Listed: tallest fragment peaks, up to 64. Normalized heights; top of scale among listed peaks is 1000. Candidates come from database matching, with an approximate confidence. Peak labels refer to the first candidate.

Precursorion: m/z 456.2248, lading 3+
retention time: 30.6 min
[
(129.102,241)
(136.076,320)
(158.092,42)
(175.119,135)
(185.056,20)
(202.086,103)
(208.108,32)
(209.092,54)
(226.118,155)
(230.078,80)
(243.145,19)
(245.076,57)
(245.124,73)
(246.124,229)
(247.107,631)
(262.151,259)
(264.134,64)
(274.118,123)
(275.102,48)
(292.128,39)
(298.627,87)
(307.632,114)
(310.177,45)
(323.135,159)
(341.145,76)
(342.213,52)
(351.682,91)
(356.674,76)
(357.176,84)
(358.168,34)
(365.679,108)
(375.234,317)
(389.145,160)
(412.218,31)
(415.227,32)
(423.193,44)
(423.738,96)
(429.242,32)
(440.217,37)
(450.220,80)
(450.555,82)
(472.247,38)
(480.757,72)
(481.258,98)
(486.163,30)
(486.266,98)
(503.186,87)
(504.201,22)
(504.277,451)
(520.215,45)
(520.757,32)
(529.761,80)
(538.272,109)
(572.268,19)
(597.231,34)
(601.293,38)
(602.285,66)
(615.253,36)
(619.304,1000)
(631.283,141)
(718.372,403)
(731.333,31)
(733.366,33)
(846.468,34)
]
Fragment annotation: 136.076 (imm. Y) | 158.092 (y1-NH3) | 175.119 (y1) | 230.078 (int. N(deam)N) | 243.145 (int. NK) | 245.076 (int. DE) | 245.124 (y2-NH3) | 262.151 (y2) | 264.134 (a2) | 274.118 (b2-H2O) | 275.102 (b2-NH3) | 292.128 (b2) | 342.213 (int. NKV) | 365.679 (b6-H2O 2+) | 375.234 (y3) | 389.145 (b3-H2O) | 415.227 (y7-NH3 2+) | 423.193 (b7-H2O 2+) | 423.738 (y7 2+) | 450.220 (precursor-H2O 3+) | 450.555 (precursor-H2O 3+ isotope) | 472.247 (y8-NH3 2+) | 480.757 (y8 2+) | 486.266 (y4-H2O) | 503.186 (b4-H2O) | 504.277 (y4) | 529.761 (y9-NH3 2+) | 538.272 (y9 2+) | 601.293 (y5-H2O) | 619.304 (y5) | 631.283 (b5-H2O) | 718.372 (y6) | 731.333 (b6-NH3) | 846.468 (y7)
Putative peptide: QYN(deam)NKVDEISR
Estimated probability: 50%
Competing matches: QYNN(deam)KVDEISR (confidence 45%)
Localization is not certain.
From protein: Cathepsin K (CTSK, P43235)
Protein positions: 36-46
Taxon: Homo sapiens

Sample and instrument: Sample species: Homo sapiens. The digesting enzyme was trypsin. MS2 fragmentation method: HCD.